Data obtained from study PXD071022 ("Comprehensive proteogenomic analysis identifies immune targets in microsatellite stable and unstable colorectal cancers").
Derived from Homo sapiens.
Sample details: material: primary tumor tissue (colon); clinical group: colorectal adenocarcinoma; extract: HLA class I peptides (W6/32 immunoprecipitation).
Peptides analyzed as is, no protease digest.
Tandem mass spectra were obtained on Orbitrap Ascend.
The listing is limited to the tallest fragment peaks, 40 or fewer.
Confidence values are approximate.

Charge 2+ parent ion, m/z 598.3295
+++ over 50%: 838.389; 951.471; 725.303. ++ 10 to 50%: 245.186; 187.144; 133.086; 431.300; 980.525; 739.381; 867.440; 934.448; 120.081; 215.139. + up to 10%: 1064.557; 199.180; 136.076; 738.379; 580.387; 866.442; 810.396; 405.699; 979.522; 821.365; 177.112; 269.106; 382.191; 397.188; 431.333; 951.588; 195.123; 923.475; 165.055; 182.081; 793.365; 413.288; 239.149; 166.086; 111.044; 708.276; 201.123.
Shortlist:
* MHIDNNILLI, near certain, 99%
Calculated mass: 1194.6431 Da; Precursor error: +1.1 ppm; Intensity explained: 59%; Cleavages seen: 6 of 9; Protein match: Transmembrane protein 131 (TMEM131, Q92545); Position in protein: 512-521; Protein's organism: Homo sapiens; Neutral mass: 1194.644 Da
Marked peaks:
838.389 b7
951.471 b8
725.303 b6
245.186 y2
934.448 b8-NH3
1064.557 b9
810.396 a7
821.365 b7-NH3
269.106 b2
382.191 b3
923.475 a8
708.276 b6-NH3